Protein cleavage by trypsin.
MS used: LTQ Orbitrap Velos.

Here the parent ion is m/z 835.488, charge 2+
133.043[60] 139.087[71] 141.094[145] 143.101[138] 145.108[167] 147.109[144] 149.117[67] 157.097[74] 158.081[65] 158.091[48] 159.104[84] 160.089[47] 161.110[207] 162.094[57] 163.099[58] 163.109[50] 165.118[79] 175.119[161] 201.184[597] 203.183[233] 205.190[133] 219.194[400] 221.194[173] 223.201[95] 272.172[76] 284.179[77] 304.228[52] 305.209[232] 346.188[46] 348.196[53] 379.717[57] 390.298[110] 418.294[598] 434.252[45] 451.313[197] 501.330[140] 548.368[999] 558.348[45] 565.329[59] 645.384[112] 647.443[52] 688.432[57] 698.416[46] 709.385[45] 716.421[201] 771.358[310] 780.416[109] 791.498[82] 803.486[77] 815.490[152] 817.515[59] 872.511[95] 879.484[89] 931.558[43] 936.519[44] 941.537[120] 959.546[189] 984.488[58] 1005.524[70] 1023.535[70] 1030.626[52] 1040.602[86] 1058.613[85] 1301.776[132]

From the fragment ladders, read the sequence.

The precursor m/z of 835.488 at charge 2+ translates to a neutral mass of 1668.961 Da.

Beginning at water plus a proton (19.018), read the y ions from the C-terminus:
y1 451.313: +432.295 = K(+304.21)
y2 548.368: +97.055 = P
y3 647.443: +99.075 = V
y5 791.498: +144.055 = a gap consistent with G + S
Beyond the last y ion, up to the whole peptide (MH+): 878.47 = a gap (residues unknown)

b series, read from the N-terminus, beginning at a proton (1.007):
b1 418.294: +417.287 = L/I with the terminal +304.21
b2 565.329: +147.035 = M(+15.99)
b4 709.385: +144.056 = a gap consistent with G + S
b5 780.416: +71.031 = A
b6 879.484: +99.068 = V
b7 936.519: +57.035 = G
b8 1023.535: +87.016 = S
(MH+ - H2O) less the final b ion: 628.42 = a gap (residues unknown)

Reading, N- to C-terminus: (itraq8)-LM(ox)<gap 144.056>AVGSVPK(itraq8) (unresolved stretches are given as masses). L stands for leucine or isoleucine, which have the same mass.

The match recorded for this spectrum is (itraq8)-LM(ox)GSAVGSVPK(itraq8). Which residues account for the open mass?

144.056: GS, 144.053 by calculation
Whole peptide: calculated 1668.969 Da, measured 1668.961.

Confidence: high
Peak identities: 305.209 is cleaved tag, 390.298 is a1, 418.294 is b1, 451.313 is y1, 501.330 is b2-CH4SO, 548.368 is y2, 558.348 is b3-CH4SO, 565.329 is b2, 645.384 is b4-CH4SO, 647.443 is y3, 709.385 is b4, 716.421 is b5-CH4SO, 780.416 is b5, 791.498 is y5, 803.486 is p-CH4SO(2+), 815.490 is b6-CH4SO, 872.511 is b7-CH4SO, 879.484 is b6, 936.519 is b7, 959.546 is b8-CH4SO, 1005.524 is b8-H2O, 1023.535 is b8, 1030.626 is y8-H2O, 1058.613 is b9-CH4SO